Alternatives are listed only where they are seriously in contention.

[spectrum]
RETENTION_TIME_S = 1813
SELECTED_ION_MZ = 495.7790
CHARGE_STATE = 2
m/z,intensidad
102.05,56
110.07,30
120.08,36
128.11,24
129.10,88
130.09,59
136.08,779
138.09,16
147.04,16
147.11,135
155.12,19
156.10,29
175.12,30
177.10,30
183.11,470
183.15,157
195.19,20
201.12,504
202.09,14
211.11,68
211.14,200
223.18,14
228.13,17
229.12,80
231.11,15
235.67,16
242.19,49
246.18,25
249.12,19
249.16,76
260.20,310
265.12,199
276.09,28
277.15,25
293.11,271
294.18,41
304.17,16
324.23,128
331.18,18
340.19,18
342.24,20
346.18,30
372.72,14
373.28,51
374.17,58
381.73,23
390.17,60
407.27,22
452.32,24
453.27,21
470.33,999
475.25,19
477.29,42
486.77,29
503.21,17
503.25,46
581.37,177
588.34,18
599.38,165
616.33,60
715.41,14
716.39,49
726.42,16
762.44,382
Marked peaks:
| m/z | ion |
|---|---|
| 102.05 | a1 |
| 129.10 | y1-H2O |
| 130.09 | y1-NH3 |
| 136.08 | immonium Y |
| 147.11 | y1 |
| 183.15 | int PI-CO |
| 201.12 | a2 |
| 211.11 | b2-H2O |
| 211.14 | int PI |
| 229.12 | b2 |
| 235.67 | y4²⁺ |
| 242.19 | y2-H2O |
| 260.20 | y2 |
| 265.12 | int YE-CO |
| 293.11 | int YE |
| 324.23 | int PIL |
| 340.19 | int EPI |
| 372.72 | y6-H2O²⁺ |
| 373.28 | y3 |
| 374.17 | b3-H2O |
| 381.73 | y6²⁺ |
| 390.17 | int YEP |
| 452.32 | y4-H2O |
| 453.27 | int EPIL |
| 470.33 | y4 |
| 503.21 | b4-H2O |
| 503.25 | int YEPI |
| 581.37 | y5-H2O |
| 599.38 | y5 |
| 762.44 | y6 |
Leading candidate: EVYEPILK (secure, 99%)
Molecular formula: C47H75N9O14
Precursor mass error: +0.1 ppm
Bond coverage: 6 of 7
Protein: Saccharopine dehydrogenase (NADP(+), L-lysine-forming) (Fjoh_1364, A5FK66)
Residues: 423-430
Measured neutral mass: 989.543 Da

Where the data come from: This sample is of Flavobacterium johnsoniae UW101 origin. Sample conditions: strain: UW101; extract: SDS-PAGE gel bands, trypsin digest. Protein digestion was performed with trypsin. Recorded on Orbitrap Fusion Lumos.